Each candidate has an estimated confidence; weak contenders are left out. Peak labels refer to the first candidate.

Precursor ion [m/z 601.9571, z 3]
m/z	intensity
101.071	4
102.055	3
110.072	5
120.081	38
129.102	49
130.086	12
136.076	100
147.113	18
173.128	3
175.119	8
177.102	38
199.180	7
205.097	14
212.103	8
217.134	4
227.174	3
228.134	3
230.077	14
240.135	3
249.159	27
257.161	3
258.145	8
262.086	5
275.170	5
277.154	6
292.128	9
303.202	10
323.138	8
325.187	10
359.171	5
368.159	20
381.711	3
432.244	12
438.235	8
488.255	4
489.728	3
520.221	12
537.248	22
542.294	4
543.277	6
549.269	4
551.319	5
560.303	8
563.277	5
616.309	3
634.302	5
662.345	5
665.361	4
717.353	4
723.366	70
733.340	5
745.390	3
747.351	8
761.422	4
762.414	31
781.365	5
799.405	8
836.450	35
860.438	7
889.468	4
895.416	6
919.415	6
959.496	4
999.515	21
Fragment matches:
* 147.113 = y1 +K
* 275.170 = y2 +Q
* 438.235 = y3 +Y
* 551.319 = y4 +L
* 665.361 = y5 +N
* 762.414 = y6 +P
* 381.711 = y6²⁺
* 537.248 = b4
* 634.302 = b5 +P
* 781.365 = b6 +F
* 895.416 = b7 +N
* 129.102 = y1-H2O
* 130.086 = y1-NH3
* 257.161 = y2-H2O
* 258.145 = y2-NH3
* 745.390 = y6-NH3
* 959.496 = y8-CH4SO
* 520.221 = b4-NH3
* 325.187 = int. PNL
* 359.171 = int. NPF
* 616.309 = int. PNLYQ
* 101.071 = imm(Q)
* 120.081 = imm(F)
* 136.076 = imm(Y)
ID: KFM[Oxidation]NPFNM[Oxidation]PNLYQK, 0.99
Mass error: +0.6 ppm
Matched intensity: 46%
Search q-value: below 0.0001
Organism: Homo sapiens
Observed mass: 1802.849 Da
Order taken from the database: K1-N4
Apparently also in the isolation window: GFYIYQEGVK, 2+, precursor 602.31. Ions: b2 205.097, y3 303.202, b3 368.159, y4 432.244, y5 560.303, y6 723.366, y7 836.450, y8 999.515

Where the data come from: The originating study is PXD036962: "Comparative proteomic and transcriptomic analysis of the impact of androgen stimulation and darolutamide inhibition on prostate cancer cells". Species of origin: Homo sapiens. Sample conditions: strain: VCaP; material: prostate cancer cell line. Digestion protease: trypsin. How were the spectra acquired? On Q Exactive Plus, using HCD.